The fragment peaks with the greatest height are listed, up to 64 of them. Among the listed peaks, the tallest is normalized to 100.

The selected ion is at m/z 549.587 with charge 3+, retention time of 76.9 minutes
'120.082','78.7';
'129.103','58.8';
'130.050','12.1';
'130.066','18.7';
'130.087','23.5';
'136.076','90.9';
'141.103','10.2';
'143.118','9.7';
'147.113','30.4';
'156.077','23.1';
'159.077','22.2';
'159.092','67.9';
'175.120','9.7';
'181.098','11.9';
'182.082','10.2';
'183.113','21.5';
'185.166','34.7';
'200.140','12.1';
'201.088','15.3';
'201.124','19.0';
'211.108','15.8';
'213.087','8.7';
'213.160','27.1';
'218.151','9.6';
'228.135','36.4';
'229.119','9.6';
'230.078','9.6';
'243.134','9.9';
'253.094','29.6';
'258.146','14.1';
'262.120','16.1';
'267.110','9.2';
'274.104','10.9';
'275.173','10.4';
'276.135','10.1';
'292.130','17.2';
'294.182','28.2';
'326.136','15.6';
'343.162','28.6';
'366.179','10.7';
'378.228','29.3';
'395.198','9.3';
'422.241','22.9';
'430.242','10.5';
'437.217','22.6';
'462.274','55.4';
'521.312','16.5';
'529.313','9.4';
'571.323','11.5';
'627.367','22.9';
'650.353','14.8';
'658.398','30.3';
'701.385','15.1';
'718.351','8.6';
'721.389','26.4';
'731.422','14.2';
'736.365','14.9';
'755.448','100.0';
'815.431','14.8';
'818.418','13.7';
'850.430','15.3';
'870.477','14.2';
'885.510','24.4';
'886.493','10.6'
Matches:
* YQSGEMTEAEVFQK, 99%
Elemental formula: C71H107N17O26S
Calculated monoisotopic mass: 1645.7294 Da
Explained intensity: 30%
Backbone bonds with an ion: 8 of 13
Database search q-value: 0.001
Precursor neutral mass: 1645.739 Da
Fragment assignments:
120.082: Imm-F
129.103: y1-H2O
130.087: y1-NH3
136.076: Imm-Y
147.113: y1
258.146: y2-NH3
274.104: internal SGE
275.173: y2
292.130: b2
422.241: y3
521.312: y4
650.353: y5
721.389: y6
850.430: y7
Likely co-fragmented peptide: LNDPPVPFAK [z=2] - y2 218.151, b2 228.135, b3 343.162, y4 462.274, y6 658.398, y7 755.448, y8 870.477

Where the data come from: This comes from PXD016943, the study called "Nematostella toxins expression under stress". organism=Nematostella vectensis. Recorded for this sample: material: whole polyps (3 females pooled); strain: North Carolina population; treatment: control (20 °C, normal conditions). Digestion of the proteins employed trypsin. Fragmentation: HCD; instrument: Q Exactive.